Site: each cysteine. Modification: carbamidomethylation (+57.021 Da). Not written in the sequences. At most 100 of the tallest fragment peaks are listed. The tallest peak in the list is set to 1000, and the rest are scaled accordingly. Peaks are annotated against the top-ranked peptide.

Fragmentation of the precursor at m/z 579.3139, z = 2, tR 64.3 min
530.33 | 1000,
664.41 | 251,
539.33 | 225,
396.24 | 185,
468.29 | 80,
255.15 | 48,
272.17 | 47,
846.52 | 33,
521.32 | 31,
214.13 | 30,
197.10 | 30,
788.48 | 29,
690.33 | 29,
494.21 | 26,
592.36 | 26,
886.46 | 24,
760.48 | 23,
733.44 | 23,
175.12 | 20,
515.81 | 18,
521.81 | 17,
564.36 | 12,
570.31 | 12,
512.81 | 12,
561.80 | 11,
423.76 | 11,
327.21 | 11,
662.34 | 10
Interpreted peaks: precursor-H3PO4++ at 530.33; y6 at 664.41; b4-H3PO4 at 396.24; y4 at 468.29; y2-NH3 at 255.15; y2 at 272.17; y8-H3PO4 at 846.52; b2 at 214.13; b2-NH3 at 197.10; b8-H3PO4 at 788.48; b6 at 690.33; b4 at 494.21; b6-H3PO4 at 592.36; b8 at 886.46; y7-H3PO4 at 733.44; y1 at 175.12; precursor-H2O++ at 570.31; y8-H3PO4++ at 423.76; b3 at 327.21; a6 at 662.34
Candidate: GRLS[Phospho]PVPVPR, probability 99%
PTMs: phosphorylation on S4
Elemental formula: C48H85N16O15P
Theoretical neutral mass: 1156.6118 Da
Precursor mass error: +1.3 ppm
Intensity explained: 85%
Backbone bonds with an ion: 6 of 9
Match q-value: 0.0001
Protein: RNA-binding protein Raly (Raly, Q64012)
Protein positions: 132-141
Measured neutral mass: 1156.613 Da
Order taken from the database: G1-R2, P5-V6, P7-V8

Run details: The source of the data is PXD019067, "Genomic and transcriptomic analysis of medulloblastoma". Derived from Mus musculus. Experimental condition: material: cerebellar neural progenitor cells (primary culture); extract: phosphopeptides. Enzyme used for proteolysis: trypsin. The spectra were recorded on LTQ Orbitrap Elite.